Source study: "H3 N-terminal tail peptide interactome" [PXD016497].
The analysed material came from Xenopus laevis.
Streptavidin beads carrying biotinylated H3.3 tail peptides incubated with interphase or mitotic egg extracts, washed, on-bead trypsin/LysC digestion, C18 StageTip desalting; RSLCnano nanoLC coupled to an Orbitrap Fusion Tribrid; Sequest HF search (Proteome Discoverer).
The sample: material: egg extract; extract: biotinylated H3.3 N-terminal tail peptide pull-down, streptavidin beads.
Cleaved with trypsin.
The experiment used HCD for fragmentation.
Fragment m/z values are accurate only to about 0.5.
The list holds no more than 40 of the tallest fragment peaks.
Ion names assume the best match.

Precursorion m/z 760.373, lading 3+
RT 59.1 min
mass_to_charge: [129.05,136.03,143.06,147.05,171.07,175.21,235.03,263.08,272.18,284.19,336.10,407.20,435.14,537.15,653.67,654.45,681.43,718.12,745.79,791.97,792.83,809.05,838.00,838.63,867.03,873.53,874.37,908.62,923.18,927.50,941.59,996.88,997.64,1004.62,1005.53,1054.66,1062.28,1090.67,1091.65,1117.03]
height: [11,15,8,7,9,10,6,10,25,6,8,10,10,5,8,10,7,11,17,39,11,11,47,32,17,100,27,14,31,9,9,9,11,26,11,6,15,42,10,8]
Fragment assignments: no assignments
Proposed peptides: not identified
Measured neutral mass: 2278.097 Da